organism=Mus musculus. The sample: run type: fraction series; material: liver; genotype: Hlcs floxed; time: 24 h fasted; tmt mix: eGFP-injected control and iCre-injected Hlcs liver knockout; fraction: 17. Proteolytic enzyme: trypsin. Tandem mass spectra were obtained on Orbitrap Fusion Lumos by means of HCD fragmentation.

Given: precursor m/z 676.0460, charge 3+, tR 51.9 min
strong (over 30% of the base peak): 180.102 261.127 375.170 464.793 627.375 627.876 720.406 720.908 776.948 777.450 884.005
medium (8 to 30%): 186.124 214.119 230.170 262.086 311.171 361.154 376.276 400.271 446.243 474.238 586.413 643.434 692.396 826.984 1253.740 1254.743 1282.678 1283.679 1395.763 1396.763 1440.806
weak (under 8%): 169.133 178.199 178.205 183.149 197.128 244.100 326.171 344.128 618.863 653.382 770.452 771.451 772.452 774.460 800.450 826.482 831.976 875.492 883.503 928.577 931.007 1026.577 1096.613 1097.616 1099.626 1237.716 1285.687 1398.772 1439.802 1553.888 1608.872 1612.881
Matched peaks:
ion	m/z
y1	376.276
y3	586.413
y4	643.434
y5 2+	400.271
y6	928.577
y6 2+	464.793
y9	1253.740
y9 2+	627.375
y11	1439.802
y11 2+	720.406
y12 2+	776.948
y13 2+	826.482
y14 2+	883.503
b2	261.127
b3	375.170
b4	474.238
y7-NH3	1026.577
y9-NH3 2+	618.863
b2-CH4SO	197.128
b3-CH4SO	311.171
a4	446.243
int(PID)	326.171
int(M[Oxidation]NV)	361.154
tag ion	230.170
y9 2+ 13C	627.876
Best match: IM[Oxidation]NVIGEPIDERGPIK[TMT6plex] (almost certain)
Elemental formula: C86[13C]4H153N22[15N]O27S
From protein: ATP synthase F(1) complex catalytic subunit beta, mitochondrial (Atp5f1b, P56480)
Residues: 144-159
Observed mass: 2025.116 Da
Residues whose order the peaks leave open: I1-M2, G6-E7, P8-D10, P14-I15